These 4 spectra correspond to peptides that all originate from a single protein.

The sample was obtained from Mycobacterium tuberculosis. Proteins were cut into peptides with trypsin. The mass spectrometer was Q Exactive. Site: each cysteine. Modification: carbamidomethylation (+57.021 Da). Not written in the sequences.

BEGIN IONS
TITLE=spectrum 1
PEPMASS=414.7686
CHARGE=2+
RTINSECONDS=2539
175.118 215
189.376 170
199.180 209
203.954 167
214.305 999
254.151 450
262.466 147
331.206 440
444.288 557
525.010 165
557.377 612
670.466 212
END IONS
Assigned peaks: 175.118: y1+ +R | 331.206: y3+ +GV | 444.288: y4+ +L | 557.377: y5+ +L | 670.466: y6+ +L | 254.151: b3-H2O+
Match: GTLLLGVR (confidence 99%)

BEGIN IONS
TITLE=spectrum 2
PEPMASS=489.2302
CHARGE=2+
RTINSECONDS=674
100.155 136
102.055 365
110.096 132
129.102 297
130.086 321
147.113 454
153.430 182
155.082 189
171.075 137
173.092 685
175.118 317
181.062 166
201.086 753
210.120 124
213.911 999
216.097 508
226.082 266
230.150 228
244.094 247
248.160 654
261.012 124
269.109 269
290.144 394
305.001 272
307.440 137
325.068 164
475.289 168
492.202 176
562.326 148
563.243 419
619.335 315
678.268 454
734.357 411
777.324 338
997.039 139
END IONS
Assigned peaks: 147.113: y1+ +K | 248.160: y2+ +T | 475.289: y4+ +NI | 562.326: y5+ +S | 619.335: y6+ +G | 734.357: y7+ +D | 244.094: b2+ +NE | 129.102: y1-H2O+ | 130.086: y1-NH3+ | 230.150: y2-H2O+ | 226.082: b2-H2O+ | 216.097: a2+ | 102.055: imm. E
Match: NEDGSNITK (confidence 99%)

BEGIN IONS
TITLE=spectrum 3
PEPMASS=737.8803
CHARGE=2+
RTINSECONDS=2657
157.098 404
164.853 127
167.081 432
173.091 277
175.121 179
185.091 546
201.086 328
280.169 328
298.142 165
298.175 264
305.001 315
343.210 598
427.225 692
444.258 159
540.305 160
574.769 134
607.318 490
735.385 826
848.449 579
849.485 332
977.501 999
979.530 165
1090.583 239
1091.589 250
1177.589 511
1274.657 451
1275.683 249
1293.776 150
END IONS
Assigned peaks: 175.121: y1+ +R | 343.210: y3+ +PA | 444.258: y4+ +T | 607.318: y5+ +Y | 735.385: y6+ +Q | 848.449: y7+ +I | 977.501: y8+ +E | 1090.583: y9+ +I | 1274.657: y11+ +PS | 201.086: b2+ +AE | 298.142: b3+ +P | 427.225: y4-NH3+ | 173.091: a2+ | 157.098: PS-CO internal | 167.081: PS-H2O internal | 185.091: PS internal | 298.175: PSI internal | 540.305: PSIEI internal | 1091.589: y9+ 13C
Match: AEPSIEIQYTPAR (confidence 99%)

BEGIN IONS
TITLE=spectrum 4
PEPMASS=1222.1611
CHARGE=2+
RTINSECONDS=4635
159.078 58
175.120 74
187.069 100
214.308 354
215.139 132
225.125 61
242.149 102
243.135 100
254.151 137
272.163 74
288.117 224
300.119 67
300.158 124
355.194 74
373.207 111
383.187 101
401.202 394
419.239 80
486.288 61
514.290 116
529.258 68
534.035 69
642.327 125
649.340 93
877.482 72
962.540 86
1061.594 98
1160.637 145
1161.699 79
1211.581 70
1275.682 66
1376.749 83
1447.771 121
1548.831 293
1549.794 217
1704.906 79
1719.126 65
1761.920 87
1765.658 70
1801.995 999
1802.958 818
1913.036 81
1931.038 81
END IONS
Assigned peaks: 175.120: y1+ +R | 419.239: y3+ +ML | 649.340: y5+ +TE | 962.540: y8+ +LTV | 1061.594: y9+ +V | 1275.682: y11+ +DV | 1376.749: y12+ +T | 1447.771: y13+ +A | 1548.831: y14+ +T | 1704.906: y16+ +GV | 1801.995: y17+ +P | 215.139: b2+ +LT | 272.163: b3+ +G | 401.202: b4+ +E | 514.290: b5+ +I | 1913.036: y18-NH3+ | 254.151: b3-H2O+ | 383.187: b4-H2O+ | 877.482: b9-H2O+ | 373.207: a4+ | 486.288: a5+ | 159.078: TG internal | 225.125: EI-H2O internal | 242.149: IQ internal | 243.135: EI internal | 288.117: TGE internal | 300.158: GEI internal
Match: LTGEIQPGVTATDVVLTVTEMLR (confidence 99%)

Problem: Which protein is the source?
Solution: Aconitate hydratase A (acn, O53166).

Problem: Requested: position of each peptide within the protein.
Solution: NEDGSNITK (50-58), AEPSIEIQYTPAR (71-83), LTGEIQPGVTATDVVLTVTEMLR (248-270), GTLLLGVR (831-838).

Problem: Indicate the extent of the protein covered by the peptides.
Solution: Sequence coverage is 6% (53 of 943 residues).